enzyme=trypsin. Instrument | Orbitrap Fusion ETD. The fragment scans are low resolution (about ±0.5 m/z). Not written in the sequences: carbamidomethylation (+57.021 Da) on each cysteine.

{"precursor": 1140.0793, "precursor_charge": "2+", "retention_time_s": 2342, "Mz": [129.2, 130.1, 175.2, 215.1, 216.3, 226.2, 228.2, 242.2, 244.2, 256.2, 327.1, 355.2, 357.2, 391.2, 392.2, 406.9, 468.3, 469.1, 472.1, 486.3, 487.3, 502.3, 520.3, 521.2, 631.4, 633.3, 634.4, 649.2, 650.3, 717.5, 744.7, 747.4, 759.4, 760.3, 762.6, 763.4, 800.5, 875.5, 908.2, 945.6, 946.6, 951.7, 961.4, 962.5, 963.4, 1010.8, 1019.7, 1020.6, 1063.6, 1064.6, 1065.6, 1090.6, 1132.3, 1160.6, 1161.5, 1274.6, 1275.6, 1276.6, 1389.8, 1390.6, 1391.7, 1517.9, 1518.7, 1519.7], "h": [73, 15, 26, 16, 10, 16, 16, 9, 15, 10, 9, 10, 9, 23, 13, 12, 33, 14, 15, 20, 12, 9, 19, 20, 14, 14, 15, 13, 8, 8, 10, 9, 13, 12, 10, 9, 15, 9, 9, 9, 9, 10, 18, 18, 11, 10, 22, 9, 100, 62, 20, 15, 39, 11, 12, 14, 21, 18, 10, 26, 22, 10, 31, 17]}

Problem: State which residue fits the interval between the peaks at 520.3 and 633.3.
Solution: A difference of 113.0 is observed; it matches leucine or isoleucine (L/I), residue mass 113.1.

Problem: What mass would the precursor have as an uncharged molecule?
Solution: 2278.144 Da [(m/z − 1.00728) × 2].

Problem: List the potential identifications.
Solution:
1. EIKDYIKDNAQSQLLESER: secure, 99%

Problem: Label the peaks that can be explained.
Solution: 175.2: y1; 391.2: y3; 520.3: y4; 633.3: y5; 961.4: y8; 1160.6: y10; 1274.6: y11; 1389.8: y12; 1517.9: y13; 759.4: y13++; 486.3: b4; 649.2: b5; 502.3: y4-H2O; 468.3: b4-H2O; 215.1: a2; 469.1: b4-H2O M+1

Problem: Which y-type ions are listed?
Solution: y1, y3, y4, y5, y8, y10, y11, y12 and y13.